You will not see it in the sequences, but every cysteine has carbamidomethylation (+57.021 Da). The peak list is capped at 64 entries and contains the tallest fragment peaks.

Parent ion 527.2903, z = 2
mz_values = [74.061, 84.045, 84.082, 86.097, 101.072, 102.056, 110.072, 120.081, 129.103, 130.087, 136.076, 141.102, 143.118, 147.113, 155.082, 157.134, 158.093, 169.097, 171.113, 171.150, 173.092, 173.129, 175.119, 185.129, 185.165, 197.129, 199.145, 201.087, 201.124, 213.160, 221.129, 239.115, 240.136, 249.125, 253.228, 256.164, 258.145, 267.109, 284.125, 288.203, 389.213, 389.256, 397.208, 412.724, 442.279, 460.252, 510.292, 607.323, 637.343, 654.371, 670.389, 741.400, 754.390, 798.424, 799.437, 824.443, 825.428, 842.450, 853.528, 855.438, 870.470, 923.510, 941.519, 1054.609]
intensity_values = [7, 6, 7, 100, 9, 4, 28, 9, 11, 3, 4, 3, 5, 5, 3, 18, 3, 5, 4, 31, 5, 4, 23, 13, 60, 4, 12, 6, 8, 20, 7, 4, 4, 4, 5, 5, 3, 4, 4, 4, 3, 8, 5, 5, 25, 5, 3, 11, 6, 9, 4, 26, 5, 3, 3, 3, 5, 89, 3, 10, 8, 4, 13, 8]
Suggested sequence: VVTFFANQK, 0.90
Modifications: none
Mass error: +0.5 ppm
Intensity explained: 19%
Cleavages seen: 6 of 8
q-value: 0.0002
Observed mass: 1052.566 Da
Order not fixed by the main ion series: N7-Q8
Explained peaks:
a(2)	171.150
b(2)	199.145
y(5)	607.323
y(1)-H2O	129.103
y(7)	855.438
F immonium	120.081
Q immonium	101.072
K-NH3 immonium	84.082
T immonium	74.061
Q-NH3 immonium	84.045
y(1)	147.113
y(4)	460.252
y(6)	754.390
y(3)	389.213
y(2)-NH3	258.145
y(1)-NH3	130.087

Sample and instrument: This one is from Streptomyces rimosus subsp. rimosus. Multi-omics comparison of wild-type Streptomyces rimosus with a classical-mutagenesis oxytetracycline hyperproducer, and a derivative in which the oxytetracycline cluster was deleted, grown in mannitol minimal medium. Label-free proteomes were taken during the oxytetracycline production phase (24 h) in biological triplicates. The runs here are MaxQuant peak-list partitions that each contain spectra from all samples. Sample conditions: material: cells. The peptides come from proteins digested with trypsin. Recorded on Q Exactive HF. Fragment peaks have been charge-reduced to 1+ wherever their charge could be determined.